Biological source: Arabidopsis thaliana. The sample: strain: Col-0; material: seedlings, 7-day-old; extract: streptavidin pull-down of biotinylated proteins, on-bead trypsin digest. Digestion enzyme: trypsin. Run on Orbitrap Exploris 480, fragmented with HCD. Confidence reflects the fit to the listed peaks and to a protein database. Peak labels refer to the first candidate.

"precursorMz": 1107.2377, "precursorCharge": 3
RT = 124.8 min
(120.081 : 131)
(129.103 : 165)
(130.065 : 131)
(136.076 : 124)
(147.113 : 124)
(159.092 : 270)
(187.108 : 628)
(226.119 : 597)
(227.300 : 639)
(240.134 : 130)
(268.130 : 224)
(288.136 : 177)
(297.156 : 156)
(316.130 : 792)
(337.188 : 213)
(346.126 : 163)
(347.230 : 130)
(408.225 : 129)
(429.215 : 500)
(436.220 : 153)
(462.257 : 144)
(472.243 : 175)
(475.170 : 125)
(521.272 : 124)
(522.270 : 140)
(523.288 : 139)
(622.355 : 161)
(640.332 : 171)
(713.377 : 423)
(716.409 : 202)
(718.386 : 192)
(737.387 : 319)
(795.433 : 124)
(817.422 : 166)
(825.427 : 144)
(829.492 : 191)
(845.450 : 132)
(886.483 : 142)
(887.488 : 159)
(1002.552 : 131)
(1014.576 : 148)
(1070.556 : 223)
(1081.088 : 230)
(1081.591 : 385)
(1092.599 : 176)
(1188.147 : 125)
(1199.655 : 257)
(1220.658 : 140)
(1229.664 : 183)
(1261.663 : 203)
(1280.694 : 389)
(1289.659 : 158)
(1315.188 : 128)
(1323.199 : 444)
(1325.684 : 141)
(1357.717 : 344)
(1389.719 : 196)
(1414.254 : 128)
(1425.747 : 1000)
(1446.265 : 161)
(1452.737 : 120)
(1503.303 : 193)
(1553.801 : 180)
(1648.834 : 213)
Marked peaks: 147.11 y1 +K, 347.23 y3 +SL, 462.26 y4 +D, 795.43 y7 +GYI, 1070.56 y9 +FQ, 1280.69 y11 +PI, 1002.55 y17^2, 1081.59 y19^2 +GT, 1188.15 y21^2 +NV, 1261.66 y22^2 +M[Oxidation], 1325.68 y23^2 +Q, 1389.72 y24^2 +Q, 1446.27 y25^2 +L, 316.13 b2 +WE, 429.22 b3 +L, 129.10 y1-H2O, 1229.66 y22-CH4SO^2, 1357.72 y24-CH4SO^2, 1414.25 y25-CH4SO^2, 288.14 a2, 120.08 imm F, 136.08 imm Y, 159.09 imm W
Proposed sequence: WELLQQM[Oxidation]NVGTRPIN[Deamidated]LEPIFQGYIDSLK
Estimated probability: 75%
Next best: WELLQQM[Oxidation]N[Deamidated]VGTRPINLEPIFQGYIDSLK (15%)
The doubt is over which residue is modified.
Protein's organism: Homo sapiens